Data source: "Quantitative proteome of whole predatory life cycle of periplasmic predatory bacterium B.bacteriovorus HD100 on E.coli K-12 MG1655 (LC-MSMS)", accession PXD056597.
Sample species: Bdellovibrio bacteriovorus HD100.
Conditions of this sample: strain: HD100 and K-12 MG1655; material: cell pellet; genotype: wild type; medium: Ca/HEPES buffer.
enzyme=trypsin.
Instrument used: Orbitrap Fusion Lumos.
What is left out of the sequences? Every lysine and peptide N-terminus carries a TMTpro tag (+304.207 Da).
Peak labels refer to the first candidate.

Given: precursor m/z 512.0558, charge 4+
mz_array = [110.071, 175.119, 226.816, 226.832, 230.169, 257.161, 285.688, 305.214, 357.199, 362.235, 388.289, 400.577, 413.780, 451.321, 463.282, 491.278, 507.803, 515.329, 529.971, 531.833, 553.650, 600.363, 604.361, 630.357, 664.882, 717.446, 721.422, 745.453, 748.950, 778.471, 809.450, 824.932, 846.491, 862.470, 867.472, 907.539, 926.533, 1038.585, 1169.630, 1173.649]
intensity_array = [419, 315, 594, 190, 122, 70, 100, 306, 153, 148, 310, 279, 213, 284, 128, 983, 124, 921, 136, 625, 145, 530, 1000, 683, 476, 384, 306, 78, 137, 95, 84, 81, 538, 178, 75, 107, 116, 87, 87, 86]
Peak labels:
175.12  y1 +R
515.33  y5
630.36  y6 +D
531.83  y7++ +K
600.36  y8++ +H
400.58  y8+++
664.88  y9++ +E
721.42  y10++ +L
362.24  b1 +G
491.28  b2 +E
604.36  b3 +L
717.45  b4 +L
846.49  b5 +E
529.97  b9+++
553.65  b10+++ +A
257.16  y2-NH3
463.28  a2
507.80  p-NH3++++
110.07  immonium H
305.21  tag ion
Best candidate: GELLEHKDGALVR
Estimated probability: 99%
Could also be: none in contention
PTMs: only the fixed ones | Calculated mass: 2044.1926 Da | Bonds covered: 11 of 12 | Source protein: Cation efflux system protein, AcrB/AcrD/AcrF family protein (Bd2226, Q6ML00) | Residues: 471-483 | Protein's organism: Bdellovibrio bacteriovorus | Precursor neutral mass: 2044.194 Da